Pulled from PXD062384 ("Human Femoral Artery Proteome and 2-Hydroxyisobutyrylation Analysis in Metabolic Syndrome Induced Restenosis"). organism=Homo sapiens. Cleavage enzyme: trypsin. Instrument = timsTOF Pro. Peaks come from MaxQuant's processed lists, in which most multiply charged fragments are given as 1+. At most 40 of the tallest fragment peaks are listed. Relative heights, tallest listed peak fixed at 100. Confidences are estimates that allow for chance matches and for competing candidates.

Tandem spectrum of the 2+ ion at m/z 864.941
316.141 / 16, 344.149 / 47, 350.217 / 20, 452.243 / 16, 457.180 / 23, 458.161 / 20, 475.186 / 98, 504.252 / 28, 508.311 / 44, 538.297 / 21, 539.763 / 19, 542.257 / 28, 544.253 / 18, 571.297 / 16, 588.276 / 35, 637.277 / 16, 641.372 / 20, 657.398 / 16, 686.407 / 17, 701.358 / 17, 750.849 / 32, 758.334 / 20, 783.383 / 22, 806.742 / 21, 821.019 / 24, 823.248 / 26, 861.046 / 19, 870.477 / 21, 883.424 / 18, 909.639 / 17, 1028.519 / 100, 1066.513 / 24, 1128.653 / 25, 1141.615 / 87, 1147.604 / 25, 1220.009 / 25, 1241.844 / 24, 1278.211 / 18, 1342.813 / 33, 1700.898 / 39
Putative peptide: VN(deam)EMIIGGGMAFTFLK (confidence 0.70)
Peak labels: 344.15 [b3] | 457.18 [b4-H2O] | 458.16 [b4-NH3] | 475.19 [b4] | 508.31 [y4] | 571.30 [y11²⁺] | 588.28 [b5] | 701.36 [b6] | 1028.52 [y10] | 1141.62 [y11]